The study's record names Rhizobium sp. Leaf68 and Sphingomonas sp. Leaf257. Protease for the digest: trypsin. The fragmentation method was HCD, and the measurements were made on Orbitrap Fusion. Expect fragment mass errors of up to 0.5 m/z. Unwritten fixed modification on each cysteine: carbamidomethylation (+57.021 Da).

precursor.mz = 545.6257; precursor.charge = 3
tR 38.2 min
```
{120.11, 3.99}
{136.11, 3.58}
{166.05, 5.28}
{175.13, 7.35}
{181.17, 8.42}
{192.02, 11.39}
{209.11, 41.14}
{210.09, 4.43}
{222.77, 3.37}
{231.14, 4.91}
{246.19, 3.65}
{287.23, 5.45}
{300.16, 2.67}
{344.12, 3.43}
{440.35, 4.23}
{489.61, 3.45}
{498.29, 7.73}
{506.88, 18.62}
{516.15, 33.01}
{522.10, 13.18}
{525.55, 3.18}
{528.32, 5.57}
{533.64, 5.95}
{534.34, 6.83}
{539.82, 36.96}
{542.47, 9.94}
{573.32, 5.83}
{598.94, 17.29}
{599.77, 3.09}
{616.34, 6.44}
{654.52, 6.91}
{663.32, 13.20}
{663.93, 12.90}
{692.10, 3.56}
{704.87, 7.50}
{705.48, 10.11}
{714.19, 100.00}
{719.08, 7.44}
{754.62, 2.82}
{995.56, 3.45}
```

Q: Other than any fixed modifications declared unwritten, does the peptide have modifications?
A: Modifications to report: none.

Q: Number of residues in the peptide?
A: Its length is 14 residues.

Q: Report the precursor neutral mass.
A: 1633.855 Da, from (m/z − 1.00728) × 3.

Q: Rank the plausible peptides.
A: AHTELAPQVDELRR
How sure: 99%

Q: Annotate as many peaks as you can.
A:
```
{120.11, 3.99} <none>
{136.11, 3.58} <none>
{166.05, 5.28} <none>
{175.13, 7.35} <y1>
{181.17, 8.42} <a2>
{192.02, 11.39} <b2-NH3 or y4^3>
{209.11, 41.14} <b2>
{210.09, 4.43} <none>
{222.77, 3.37} <y3^2>
{231.14, 4.91} <none>
{246.19, 3.65} <none>
{287.23, 5.45} <y4^2>
{300.16, 2.67} <none>
{344.12, 3.43} <none>
{440.35, 4.23} <none>
{489.61, 3.45} <none>
{498.29, 7.73} <none>
{506.88, 18.62} <y8^2>
{516.15, 33.01} <y13-H2O^3>
{522.10, 13.18} <y13^3>
{525.55, 3.18} <none>
{528.32, 5.57} <none>
{533.64, 5.95} <none>
{534.34, 6.83} <b5-H2O>
{539.82, 36.96} <parent-H2O^3>
{542.47, 9.94} <y9^2>
{573.32, 5.83} <y4>
{598.94, 17.29} <y10^2>
{599.77, 3.09} <none>
{616.34, 6.44} <none>
{654.52, 6.91} <y11-H2O^2>
{663.32, 13.20} <y11^2>
{663.93, 12.90} <none>
{692.10, 3.56} <none>
{704.87, 7.50} <none>
{705.48, 10.11} <none>
{714.19, 100.00} <y12^2>
{719.08, 7.44} <none>
{754.62, 2.82} <none>
{995.56, 3.45} <y8-NH3>
```

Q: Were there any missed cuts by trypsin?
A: Uncut after R13; total 1.